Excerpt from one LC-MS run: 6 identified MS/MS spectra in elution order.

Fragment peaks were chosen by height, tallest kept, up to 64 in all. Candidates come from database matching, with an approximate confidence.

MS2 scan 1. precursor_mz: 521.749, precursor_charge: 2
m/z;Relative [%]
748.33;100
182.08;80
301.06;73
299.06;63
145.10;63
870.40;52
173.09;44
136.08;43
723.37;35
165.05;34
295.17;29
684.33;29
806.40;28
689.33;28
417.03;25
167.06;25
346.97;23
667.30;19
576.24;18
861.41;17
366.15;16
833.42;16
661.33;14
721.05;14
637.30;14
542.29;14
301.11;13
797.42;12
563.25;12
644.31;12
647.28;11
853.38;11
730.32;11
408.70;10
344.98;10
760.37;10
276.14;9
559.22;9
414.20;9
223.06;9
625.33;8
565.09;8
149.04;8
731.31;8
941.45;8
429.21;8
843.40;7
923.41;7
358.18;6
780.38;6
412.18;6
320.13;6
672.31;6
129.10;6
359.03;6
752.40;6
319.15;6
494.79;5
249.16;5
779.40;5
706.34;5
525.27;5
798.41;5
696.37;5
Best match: TAM[Oxidation]KDGQLY
Assignment confidence: high
Formula: C44H71N11O16S
Calculated mass: 1041.4801 Da
Peak labels:
136.08 immonium Y
145.10 a2
173.09 b2
182.08 y1
276.14 int M[Oxidation]K
295.17 y2
320.13 b3
366.15 b7-NH3^2
414.20 int DGQL
429.21 int KDGQ
563.25 b5
684.33 b7-CH4SO
706.34 y6-NH3
723.37 y6
730.32 b7-H2O
731.31 b7-NH3
748.33 b7
806.40 y7-CH4SO
833.42 a8
843.40 b8-H2O
853.38 y7-NH3
861.41 b8
870.40 y7

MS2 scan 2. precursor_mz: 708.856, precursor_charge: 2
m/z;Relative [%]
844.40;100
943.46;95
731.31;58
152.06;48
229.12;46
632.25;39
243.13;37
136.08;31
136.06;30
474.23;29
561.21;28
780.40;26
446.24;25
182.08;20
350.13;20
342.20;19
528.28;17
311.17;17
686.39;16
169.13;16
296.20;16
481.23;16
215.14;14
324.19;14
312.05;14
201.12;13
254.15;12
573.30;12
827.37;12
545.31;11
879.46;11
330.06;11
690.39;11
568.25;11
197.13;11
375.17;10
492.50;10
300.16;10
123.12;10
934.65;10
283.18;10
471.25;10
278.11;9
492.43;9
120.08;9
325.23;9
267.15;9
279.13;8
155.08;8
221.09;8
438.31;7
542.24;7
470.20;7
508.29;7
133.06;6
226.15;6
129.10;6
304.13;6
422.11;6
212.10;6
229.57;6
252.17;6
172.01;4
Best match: YGGPVVLVAHSM[Oxidation]GN
Assignment confidence: high
Formula: C62H97N17O19S
Calculated mass: 1415.6867 Da
Peak labels:
133.06 y1
136.08 immonium Y
155.08 int GP
169.13 int PV-CO
197.13 int PV
212.10 int GGP
221.09 b2
254.15 int GPV
278.11 b3
296.20 int PVV
311.17 int GGPV
375.17 b4
446.24 a5
474.23 b5
545.31 a6
561.21 y5
568.25 y6-CH4SO
573.30 b6
632.25 y6
686.39 b7
731.31 y7
780.40 y8-CH4SO
827.37 y8-NH3
844.40 y8
943.46 y9

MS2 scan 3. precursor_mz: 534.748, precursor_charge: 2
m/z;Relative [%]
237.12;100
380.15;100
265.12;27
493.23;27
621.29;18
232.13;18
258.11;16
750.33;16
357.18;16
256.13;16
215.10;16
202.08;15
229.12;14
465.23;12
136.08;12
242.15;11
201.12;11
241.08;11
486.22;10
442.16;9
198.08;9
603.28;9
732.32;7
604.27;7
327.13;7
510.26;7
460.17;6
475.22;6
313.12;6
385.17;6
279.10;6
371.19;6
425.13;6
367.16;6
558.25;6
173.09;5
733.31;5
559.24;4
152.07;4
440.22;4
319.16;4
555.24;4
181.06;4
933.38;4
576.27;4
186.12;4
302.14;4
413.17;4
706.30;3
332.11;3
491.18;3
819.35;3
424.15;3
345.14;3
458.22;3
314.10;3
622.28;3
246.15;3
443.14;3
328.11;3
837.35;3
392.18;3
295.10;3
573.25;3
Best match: TYDLQESNV
Assignment confidence: fairly high
Formula: C45H69N11O19
Calculated mass: 1067.4771 Da
Peak labels:
136.08 immonium Y
201.12 int DL-CO
202.08 int SN
215.10 y2-NH3
229.12 int DL
232.13 y2
237.12 a2
242.15 int LQ
258.11 int QE
265.12 b2
279.10 int YD
302.14 y3-NH3
319.16 y3
327.13 int QES-H2O
345.14 int QES
357.18 int DLQ
371.19 int LQE
380.15 b3
392.18 int YDL
458.22 int LQES
465.23 a4
475.22 b4-H2O
486.22 int DLQE
493.23 b4
558.25 y5-H2O
559.24 y5-NH3
603.28 b5-H2O
604.27 b5-NH3
621.29 b5
732.32 b6-H2O
733.31 b6-NH3
750.33 b6
819.35 b7-H2O

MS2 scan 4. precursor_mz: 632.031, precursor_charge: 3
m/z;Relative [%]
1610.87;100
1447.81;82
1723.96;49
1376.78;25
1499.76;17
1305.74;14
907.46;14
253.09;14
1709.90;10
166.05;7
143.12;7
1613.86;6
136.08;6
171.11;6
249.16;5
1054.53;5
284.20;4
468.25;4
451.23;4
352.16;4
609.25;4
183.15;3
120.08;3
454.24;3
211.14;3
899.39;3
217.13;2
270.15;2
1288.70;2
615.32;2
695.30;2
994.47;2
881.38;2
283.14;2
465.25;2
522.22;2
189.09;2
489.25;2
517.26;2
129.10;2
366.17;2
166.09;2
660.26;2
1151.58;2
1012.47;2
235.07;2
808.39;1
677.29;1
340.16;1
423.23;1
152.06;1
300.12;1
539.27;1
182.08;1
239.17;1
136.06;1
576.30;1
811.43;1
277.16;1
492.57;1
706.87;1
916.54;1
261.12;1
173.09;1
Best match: GILYAAPQLRSIRGQPGP
Assignment confidence: fairly high
Formula: C85H140N26O23
Calculated mass: 1893.0585 Da
Peak labels:
136.08 immonium Y
143.12 a2
171.11 b2
173.09 y2
249.16 int LY-CO
270.15 y3
277.16 int LY
283.14 int GQP
284.20 b3
340.16 int GQPG
1288.70 y12-NH3
1305.74 y12
1376.78 y13
1447.81 y14
1610.87 y15
1723.96 y16

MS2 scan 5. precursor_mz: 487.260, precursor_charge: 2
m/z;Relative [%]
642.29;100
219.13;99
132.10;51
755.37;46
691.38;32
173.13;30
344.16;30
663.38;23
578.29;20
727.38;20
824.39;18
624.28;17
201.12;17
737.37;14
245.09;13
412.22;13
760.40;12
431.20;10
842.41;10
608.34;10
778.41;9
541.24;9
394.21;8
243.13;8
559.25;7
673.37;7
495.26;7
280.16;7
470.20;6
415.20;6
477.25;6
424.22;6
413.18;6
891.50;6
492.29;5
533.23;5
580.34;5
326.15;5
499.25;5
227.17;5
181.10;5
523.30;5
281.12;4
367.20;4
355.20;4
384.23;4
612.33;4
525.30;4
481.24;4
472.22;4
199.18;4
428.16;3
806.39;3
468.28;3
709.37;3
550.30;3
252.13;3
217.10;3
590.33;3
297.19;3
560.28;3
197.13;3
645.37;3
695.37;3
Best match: M[Oxidation]PVSGPGLSL
Assignment confidence: high
Formula: C42H72N10O14S
Calculated mass: 972.4950 Da
Peak labels:
132.10 y1
181.10 b2-CH4SO
197.13 int PV
201.12 y2-H2O
217.10 a2
219.13 y2
245.09 b2
280.16 b3-CH4SO
326.15 b3-H2O
344.16 b3
355.20 int PGLS
367.20 b4-CH4SO
413.18 b4-H2O
424.22 b5-CH4SO
431.20 b4
468.28 y5-H2O
470.20 b5-H2O
495.26 int PVSGPG
525.30 y6-H2O
578.29 b7-CH4SO
612.33 y7-H2O
624.28 b7-H2O
642.29 b7
691.38 b8-CH4SO
727.38 a8
737.37 b8-H2O
755.37 b8
778.41 b9-CH4SO
824.39 b9-H2O
842.41 b9

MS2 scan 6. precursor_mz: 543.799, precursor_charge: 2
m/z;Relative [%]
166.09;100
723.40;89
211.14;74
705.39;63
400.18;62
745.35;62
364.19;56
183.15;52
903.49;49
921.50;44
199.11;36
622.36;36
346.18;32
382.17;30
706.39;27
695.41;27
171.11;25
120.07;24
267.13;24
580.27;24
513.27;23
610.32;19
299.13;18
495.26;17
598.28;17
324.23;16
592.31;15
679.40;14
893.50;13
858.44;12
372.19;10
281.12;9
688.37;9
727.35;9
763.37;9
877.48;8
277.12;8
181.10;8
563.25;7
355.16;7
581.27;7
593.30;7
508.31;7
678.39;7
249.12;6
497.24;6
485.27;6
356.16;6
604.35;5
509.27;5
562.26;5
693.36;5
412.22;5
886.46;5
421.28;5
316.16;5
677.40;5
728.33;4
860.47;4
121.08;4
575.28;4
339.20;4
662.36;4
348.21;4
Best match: LPLPSNTPTF
Assignment confidence: fairly high
Formula: C51H79N11O15
Calculated mass: 1085.5757 Da
Peak labels:
166.09 y1
171.11 int TP-CO
181.10 int TP-H2O
183.15 a2
199.11 int TP
211.14 b2
249.12 y2-H2O
267.13 y2
281.12 int PSN-H2O
299.13 int PSN
324.23 b3
346.18 y3-H2O
364.19 y3
400.18 int PSNT
412.22 int LPSN
421.28 b4
497.24 int PSNTP
508.31 b5
509.27 int PLPSN
598.28 int PSNTPT
604.35 b6-H2O
610.32 int PLPSNT
622.36 b6
695.41 a7
705.39 b7-H2O
723.40 b7
745.35 y7-H2O
763.37 y7
858.44 y8-H2O
903.49 b9-H2O
921.50 b9

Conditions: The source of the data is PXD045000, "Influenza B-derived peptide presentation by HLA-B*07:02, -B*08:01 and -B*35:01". Species sampled: Homo sapiens. Recorded for this sample: strain: C1R.B*35:01; material: B-lymphoblastoid cells; genotype: transfected with HLA-B*35:01; treatment: uninfected; extract: HLA class I peptides immunopurified with W6/32 antibody; fraction: pool 2. Protease treatment was omitted before the peptides were measured. The instrument in this experiment was Q Exactive.